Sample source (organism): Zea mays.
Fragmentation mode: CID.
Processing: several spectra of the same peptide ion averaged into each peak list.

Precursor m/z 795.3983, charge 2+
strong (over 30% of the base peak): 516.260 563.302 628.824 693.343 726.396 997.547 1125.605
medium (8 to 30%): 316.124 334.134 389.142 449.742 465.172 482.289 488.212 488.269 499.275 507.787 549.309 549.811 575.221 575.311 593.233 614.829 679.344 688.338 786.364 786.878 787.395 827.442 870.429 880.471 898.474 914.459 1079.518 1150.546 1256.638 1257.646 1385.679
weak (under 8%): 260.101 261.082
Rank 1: AHAVHPITAVQMEW (prob. 0.99)
Mods: none
Monoisotopic mass: 1588.7820 Da
Cleavages seen: 8 of 13
Stretches of unproven order: A1-H5, P6-I7
Annotated peaks: int QM (260.10), int ME (261.08), y2-H2O (316.12), y2 (334.13), int QME (389.14), b9++ (449.74), y3 (465.17), int PITAV (482.29), int VQME (488.21), a5 (488.27), b10++ (499.28), b5 (516.26), b11++ (563.30), y4-H2O (575.22), y4 (593.23), b12++ (628.82), b13++ (693.34), b7 (726.40), prec-NH3++ (786.88), b8 (827.44), b9-H2O (880.47), b9 (898.47), b10 (997.55), b11 (1125.61), b12 (1256.64), b12 M+1 (1257.65), b13 (1385.68)